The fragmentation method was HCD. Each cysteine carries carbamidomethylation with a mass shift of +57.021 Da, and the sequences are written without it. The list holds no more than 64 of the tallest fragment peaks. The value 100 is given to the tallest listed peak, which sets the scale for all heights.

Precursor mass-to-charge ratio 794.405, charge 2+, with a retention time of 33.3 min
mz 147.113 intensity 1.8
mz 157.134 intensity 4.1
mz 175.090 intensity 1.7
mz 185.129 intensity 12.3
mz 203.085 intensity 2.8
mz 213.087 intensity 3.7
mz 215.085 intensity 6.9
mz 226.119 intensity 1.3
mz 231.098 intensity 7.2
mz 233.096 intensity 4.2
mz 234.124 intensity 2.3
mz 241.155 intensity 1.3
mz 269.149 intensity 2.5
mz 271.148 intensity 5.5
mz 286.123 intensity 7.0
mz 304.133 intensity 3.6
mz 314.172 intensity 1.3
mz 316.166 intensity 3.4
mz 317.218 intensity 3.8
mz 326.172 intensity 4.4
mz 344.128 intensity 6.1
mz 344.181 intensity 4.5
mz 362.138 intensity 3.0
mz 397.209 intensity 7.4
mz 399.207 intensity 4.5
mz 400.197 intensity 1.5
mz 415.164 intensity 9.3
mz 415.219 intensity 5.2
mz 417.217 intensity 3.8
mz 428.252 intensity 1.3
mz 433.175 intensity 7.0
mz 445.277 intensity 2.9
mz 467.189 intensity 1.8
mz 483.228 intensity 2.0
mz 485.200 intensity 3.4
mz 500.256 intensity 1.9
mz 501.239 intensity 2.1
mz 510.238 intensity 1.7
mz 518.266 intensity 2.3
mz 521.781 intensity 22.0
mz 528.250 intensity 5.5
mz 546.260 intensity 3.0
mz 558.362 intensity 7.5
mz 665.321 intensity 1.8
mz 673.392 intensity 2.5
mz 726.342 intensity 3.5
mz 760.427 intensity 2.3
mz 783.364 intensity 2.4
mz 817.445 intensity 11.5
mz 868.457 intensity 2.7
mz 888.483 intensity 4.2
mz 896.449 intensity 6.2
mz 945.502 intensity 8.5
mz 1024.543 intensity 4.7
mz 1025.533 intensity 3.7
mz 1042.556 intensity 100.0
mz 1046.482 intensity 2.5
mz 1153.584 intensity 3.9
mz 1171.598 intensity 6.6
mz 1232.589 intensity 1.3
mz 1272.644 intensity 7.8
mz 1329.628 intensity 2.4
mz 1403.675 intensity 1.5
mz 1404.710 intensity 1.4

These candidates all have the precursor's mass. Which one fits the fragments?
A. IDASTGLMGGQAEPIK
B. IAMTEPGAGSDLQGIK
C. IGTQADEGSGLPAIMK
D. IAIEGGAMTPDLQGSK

B

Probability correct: 99%
Explained peaks: y1 (147.113); a2 (157.134); int AM-CO (175.090); b2 (185.129); int AM (203.085); int TE-H2O (213.087); int MT-H2O (215.085); int PGA (226.119); int TE (231.098); int MT (233.096); int AMT-H2O (286.123); int AMT (304.133); b3 (316.166); y3 (317.218); int MTE-H2O (344.128); int MTE (362.138); b4-H2O (399.207); b4 (417.217); y4-NH3 (428.252); int AMTE (433.175); y4 (445.277); int PGAGSD (485.200); a5 (518.266); y11++ (521.781); b5-H2O (528.250); b5 (546.260); y5 (558.362); y6 (673.392); y7 (760.427); y8 (817.445); y9 (888.483); y10 (945.502); y11-H2O (1024.543); y11-NH3 (1025.533); y11 (1042.556); y12-H2O (1153.584); y12 (1171.598); y13 (1272.644); y14 (1403.675)